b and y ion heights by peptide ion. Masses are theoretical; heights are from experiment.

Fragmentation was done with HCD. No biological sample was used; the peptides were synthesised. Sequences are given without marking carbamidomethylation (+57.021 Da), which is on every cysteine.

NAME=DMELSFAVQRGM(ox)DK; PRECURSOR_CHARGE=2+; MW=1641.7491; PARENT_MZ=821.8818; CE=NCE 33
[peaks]
147.113 : 100 y(1)+
247.075 : 679 b(2)+
262.140 : 90 y(2)+
376.117 : 999 b(3)+
409.175 : 20 y(3)+
460.735 : 20 y(8)++
466.197 : 60 y(4)+
489.201 : 140 b(4)+
534.269 : 80 y(9)++
576.233 : 100 b(5)+
577.785 : 150 y(10)++
622.298 : 80 y(5)+
634.327 : 180 y(11)++
698.848 : 100 y(12)++
723.302 : 20 b(6)+
750.356 : 150 y(6)+
764.368 : 80 y(13)++
794.339 : 40 b(7)+
849.425 : 170 y(7)+
893.407 : 20 b(8)+
920.462 : 240 y(8)+
1067.530 : 180 y(9)+
1154.562 : 320 y(10)+
1177.567 : 30 b(10)+
1234.589 : 10 b(11)+
1267.646 : 80 y(11)+
1381.624 : 20 b(12)+
1396.689 : 30 y(12)+
1496.651 : 20 b(13)+
END

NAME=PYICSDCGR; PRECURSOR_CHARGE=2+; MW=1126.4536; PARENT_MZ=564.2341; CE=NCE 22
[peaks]
232.140 : 20 y(2)+
261.123 : 739 b(2)+
374.207 : 290 b(3)+
392.171 : 120 y(3)+
434.176 : 90 y(7)++
507.198 : 40 y(4)+
515.708 : 90 y(8)++
534.238 : 80 b(4)+
594.230 : 190 y(5)+
736.297 : 100 b(6)+
754.261 : 789 y(6)+
867.345 : 999 y(7)+
953.349 : 20 b(8)+
1030.408 : 230 y(8)+
END

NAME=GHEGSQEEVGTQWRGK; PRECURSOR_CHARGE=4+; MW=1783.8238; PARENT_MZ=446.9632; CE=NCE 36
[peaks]
147.113 : 280 y(1)+
195.088 : 819 b(2)+
204.134 : 270 y(2)+
324.130 : 589 b(3)+
337.690 : 150 y(5)++
360.235 : 180 y(3)+
381.152 : 300 b(4)+
388.214 : 200 y(6)++
416.725 : 839 y(7)++
466.259 : 260 y(8)++
468.184 : 340 b(5)+
530.780 : 50 y(9)++
546.315 : 999 y(4)+
596.242 : 350 b(6)+
674.373 : 679 y(5)+
725.285 : 200 b(7)+
775.421 : 240 y(6)+
832.442 : 899 y(7)+
931.511 : 140 y(8)+
END

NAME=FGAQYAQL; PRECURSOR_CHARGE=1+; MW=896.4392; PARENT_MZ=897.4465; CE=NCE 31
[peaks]
205.097 : 440 b(2)+
260.160 : 270 y(2)+
276.134 : 619 b(3)+
331.198 : 100 y(3)+
404.193 : 999 b(4)+
567.256 : 480 b(5)+
622.320 : 40 y(5)+
638.293 : 400 b(6)+
766.352 : 130 b(7)+
END

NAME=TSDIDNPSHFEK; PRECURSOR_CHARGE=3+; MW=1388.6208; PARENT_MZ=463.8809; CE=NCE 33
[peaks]
147.113 : 340 y(1)+
189.087 : 400 b(2)+
276.155 : 80 y(2)+
280.645 : 40 y(4)++
304.114 : 150 b(3)+
372.687 : 340 y(6)++
417.198 : 10 b(4)+
423.224 : 240 y(3)+
429.709 : 110 y(7)++
487.222 : 130 y(8)++
532.225 : 20 b(5)+
543.764 : 130 y(9)++
560.283 : 290 y(4)+
601.278 : 80 y(10)++
644.794 : 80 y(11)++
646.268 : 10 b(6)+
647.315 : 200 y(5)+
744.367 : 999 y(6)+
858.410 : 270 y(7)+
973.437 : 480 y(8)+
1086.521 : 40 y(9)+
END